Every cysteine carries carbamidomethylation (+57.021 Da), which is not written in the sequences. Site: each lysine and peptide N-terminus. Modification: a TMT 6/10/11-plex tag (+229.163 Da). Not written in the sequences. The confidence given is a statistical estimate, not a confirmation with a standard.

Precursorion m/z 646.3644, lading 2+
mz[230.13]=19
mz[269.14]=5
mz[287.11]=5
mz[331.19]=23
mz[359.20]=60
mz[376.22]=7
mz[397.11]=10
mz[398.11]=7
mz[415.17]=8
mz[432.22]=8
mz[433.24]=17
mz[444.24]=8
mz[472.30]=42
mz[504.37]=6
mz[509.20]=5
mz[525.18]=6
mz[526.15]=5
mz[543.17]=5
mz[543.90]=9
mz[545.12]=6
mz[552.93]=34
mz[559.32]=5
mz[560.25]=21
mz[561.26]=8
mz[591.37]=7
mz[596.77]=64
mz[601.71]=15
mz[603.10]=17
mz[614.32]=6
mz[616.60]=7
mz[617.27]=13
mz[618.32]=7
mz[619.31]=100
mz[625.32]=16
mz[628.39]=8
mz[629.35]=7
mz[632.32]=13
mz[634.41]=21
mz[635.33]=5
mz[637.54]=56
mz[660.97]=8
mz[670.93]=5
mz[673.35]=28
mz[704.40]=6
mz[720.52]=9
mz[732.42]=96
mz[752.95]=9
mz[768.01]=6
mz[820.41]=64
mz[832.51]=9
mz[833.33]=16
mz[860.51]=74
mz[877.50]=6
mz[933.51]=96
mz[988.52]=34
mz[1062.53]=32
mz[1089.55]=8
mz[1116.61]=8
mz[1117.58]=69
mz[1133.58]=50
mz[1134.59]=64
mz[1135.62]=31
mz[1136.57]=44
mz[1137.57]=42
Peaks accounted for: 432.22 y3, 560.25 y4, 673.35 y5, 820.41 y6, 933.51 y7, 359.20 b1, 472.30 b2, 619.31 b3, 732.42 b4, 860.51 b5, 988.52 b6, 1117.58 b7, 287.11 y2-NH3, 415.17 y3-NH3, 543.17 y4-NH3, 331.19 a1, 444.24 a2, 591.37 a3, 704.40 a4, 832.51 a5, 1089.55 a7, 637.54 prec-H2O++, 561.26 y4 13C
Leading candidate: ELFIQQER, very strong, 99%
PTMs: only the fixed ones
Molecular formula: C55[13C]4H95N14[15N]O17
Monoisotopic mass: 1290.7135 Da
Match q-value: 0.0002
Neutral mass: 1290.714 Da
Order taken from the database: none

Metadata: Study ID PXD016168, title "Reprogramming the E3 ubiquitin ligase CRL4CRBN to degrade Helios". This one is from Homo sapiens. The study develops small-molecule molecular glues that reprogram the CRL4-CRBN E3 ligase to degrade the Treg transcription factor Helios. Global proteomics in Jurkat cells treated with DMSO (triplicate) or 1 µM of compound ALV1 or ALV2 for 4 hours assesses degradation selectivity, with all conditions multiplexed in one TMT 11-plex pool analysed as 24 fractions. Sample details: run type: fraction series; strain: Jurkat; material: cells; health: T-cell acute lymphoblastic leukemia cell line; time: 4 hours; tmt channels: vehicle (DMSO) x3, ALV1 1 µM, ALV2 1 µM; fraction: 4. Proteins were proteolysed with trypsin. The spectra come from Orbitrap Fusion Lumos, and fragmentation was by CID. Fragments were measured at unit resolution, so match them within 0.5 m/z.